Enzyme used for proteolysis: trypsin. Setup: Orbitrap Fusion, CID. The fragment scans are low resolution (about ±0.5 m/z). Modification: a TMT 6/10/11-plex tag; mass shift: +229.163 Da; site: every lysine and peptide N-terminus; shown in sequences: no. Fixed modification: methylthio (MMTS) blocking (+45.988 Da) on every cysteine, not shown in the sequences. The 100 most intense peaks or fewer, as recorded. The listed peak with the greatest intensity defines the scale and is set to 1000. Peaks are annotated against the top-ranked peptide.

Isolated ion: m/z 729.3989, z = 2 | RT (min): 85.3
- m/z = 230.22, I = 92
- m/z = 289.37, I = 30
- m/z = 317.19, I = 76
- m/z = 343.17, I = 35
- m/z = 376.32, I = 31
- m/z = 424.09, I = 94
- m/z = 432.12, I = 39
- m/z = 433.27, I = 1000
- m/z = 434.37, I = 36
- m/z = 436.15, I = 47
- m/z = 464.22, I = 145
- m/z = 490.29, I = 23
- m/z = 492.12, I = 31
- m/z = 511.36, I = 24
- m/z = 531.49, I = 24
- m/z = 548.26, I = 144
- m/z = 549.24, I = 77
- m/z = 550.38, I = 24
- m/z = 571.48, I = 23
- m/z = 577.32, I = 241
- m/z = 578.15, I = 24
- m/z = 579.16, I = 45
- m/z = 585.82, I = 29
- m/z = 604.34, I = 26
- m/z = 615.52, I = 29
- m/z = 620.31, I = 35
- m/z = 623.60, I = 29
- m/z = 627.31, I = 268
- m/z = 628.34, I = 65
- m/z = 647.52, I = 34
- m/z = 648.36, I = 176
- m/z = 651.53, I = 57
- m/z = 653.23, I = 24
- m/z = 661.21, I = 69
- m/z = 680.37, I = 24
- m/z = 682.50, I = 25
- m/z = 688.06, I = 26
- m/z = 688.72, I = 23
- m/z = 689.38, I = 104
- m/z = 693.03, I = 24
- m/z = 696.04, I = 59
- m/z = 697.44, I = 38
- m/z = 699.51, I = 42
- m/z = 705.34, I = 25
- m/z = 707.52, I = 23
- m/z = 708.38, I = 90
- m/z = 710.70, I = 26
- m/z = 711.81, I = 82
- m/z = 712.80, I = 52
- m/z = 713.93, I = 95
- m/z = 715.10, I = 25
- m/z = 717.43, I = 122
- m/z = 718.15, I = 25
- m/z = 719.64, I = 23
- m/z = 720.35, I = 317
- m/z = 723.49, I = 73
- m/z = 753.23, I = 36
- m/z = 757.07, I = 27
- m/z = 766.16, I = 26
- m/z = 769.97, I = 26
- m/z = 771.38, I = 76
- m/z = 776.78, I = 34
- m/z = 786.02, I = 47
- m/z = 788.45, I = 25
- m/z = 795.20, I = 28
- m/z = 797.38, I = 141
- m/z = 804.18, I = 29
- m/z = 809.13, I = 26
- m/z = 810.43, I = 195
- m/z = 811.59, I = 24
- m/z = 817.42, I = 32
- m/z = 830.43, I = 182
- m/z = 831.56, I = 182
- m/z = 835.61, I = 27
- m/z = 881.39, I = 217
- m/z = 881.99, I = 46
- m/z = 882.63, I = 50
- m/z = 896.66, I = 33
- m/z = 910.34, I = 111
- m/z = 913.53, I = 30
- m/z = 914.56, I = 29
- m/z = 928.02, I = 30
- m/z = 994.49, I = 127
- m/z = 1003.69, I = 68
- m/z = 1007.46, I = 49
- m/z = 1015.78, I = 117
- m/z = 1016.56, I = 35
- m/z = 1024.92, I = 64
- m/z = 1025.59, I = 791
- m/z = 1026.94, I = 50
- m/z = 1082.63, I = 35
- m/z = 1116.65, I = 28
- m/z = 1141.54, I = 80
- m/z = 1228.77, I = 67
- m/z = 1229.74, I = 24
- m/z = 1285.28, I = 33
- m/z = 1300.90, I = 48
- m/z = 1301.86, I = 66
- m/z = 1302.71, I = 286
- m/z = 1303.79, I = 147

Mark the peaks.
y1 +K	376.32
y2 +G	433.27
y3 +D	548.26
y5 +CL	810.43
y6 +A	881.39
y7 +L	994.49
y8 +F	1141.54
b1 +S	317.19
b2 +F	464.22
b3 +L	577.32
b4 +A	648.36
b5 +C	797.38
b6 +L	910.34
b7 +D	1025.59
b8 +G	1082.63
b7-H2O	1007.46
a2	436.15
parent-H2O^2	720.35
y2+i	434.37
b3+i	578.15
y5+i	811.59

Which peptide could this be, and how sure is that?
SFLACLDGK
Match confidence: 99%
Could also be: none found

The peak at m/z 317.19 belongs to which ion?
That peak, m/z 317.19, is b1: the first residue (S), charge 1+.